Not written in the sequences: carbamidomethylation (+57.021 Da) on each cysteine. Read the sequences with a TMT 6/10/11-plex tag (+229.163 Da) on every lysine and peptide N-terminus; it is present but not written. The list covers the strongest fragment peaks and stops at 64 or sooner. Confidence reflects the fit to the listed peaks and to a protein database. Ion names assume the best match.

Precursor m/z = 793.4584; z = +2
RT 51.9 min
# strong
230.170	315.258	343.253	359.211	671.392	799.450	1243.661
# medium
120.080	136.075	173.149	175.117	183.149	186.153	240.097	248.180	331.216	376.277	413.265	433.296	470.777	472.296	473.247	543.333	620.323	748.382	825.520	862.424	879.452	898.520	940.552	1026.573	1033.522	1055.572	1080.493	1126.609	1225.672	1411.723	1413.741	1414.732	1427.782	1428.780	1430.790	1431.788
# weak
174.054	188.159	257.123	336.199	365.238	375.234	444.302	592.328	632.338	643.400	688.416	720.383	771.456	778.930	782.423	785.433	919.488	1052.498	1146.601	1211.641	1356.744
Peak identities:
175.12 y1 +R
375.23 y3 +LS
632.34 y6 +GAE
919.49 y9 +SSL
1033.52 y10 +N
1146.60 y11 +L
1243.66 y12 +P
343.25 b1 +L
1225.67 y12-H2O
315.26 a1
230.17 whole tag
Candidate: LPLNSSLGAELSR
Reliability: secure, 99%
Other candidates: none
Calculated mass: 1584.9038 Da | Matched intensity: 37% | Protein match: Cyclin-dependent kinase 12 (CDK12, Q9NYV4) | Species: Homo sapiens | Order not fixed by the main ion series: S5-L7, G8-E10, L11-S12

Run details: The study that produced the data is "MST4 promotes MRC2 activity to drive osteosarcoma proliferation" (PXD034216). The sample is from Homo sapiens. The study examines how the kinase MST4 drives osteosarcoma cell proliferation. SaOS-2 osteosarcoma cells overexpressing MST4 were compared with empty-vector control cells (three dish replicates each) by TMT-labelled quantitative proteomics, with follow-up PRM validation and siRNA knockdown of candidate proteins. Experimental condition: strain: SaOS-2; material: osteosarcoma cells; tmt mix: MST4 overexpression and empty vector control, three replicates each. Proteins were subjected to digestion with trypsin. Mass spectrometer: Orbitrap Fusion. Fragmentation method: HCD.